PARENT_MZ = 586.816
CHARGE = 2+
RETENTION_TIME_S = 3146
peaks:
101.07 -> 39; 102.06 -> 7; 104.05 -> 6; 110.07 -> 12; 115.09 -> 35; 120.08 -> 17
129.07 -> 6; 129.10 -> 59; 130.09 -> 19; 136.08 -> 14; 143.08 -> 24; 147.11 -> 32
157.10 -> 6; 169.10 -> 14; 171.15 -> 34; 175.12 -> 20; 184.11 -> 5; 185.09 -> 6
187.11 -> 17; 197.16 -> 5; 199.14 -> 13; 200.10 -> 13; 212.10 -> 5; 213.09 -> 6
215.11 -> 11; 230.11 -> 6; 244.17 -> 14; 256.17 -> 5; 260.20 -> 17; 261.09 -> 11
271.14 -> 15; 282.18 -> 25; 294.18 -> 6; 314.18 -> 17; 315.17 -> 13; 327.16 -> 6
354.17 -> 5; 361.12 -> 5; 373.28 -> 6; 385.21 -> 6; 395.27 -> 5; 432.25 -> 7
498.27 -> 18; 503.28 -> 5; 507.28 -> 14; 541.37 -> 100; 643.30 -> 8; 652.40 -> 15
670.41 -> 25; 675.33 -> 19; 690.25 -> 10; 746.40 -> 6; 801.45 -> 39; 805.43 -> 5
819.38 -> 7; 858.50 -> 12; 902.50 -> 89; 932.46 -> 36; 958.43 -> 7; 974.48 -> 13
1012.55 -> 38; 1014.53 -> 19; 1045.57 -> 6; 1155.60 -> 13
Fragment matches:
147.11 y_1 +K
260.20 y_2 +L
373.28 y_3 +L
541.37 y_5 +PA
670.41 y_6 +E
801.45 y_7 +M
902.50 y_8 +T
143.08 b_2 +AA
271.14 b_3 +Q
129.10 y_1-18
130.09 y_1-17
652.40 y_6-18
1012.55 y_9-18
354.17 b_4-18
115.09 a_2
169.10 int. PA
200.10 int. AQ
212.10 int. QT-18
230.11 int. QT
261.09 int. ME
282.18 int. PAL
395.27 int. PALL
102.06 imm(E)
104.05 imm(M)
Best match: AAQTMEPALLK [very likely, 90%]
Bonds covered: 8 of 10; Organism: Drosophila melanogaster; Measured neutral mass: 1171.617 Da; Order not fixed by the main ion series: P7-A8

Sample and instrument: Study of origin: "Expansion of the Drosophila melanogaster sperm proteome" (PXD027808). Organism(s): Drosophila melanogaster. Peptides were generated by digestion with trypsin. Spectrometer: Q Exactive.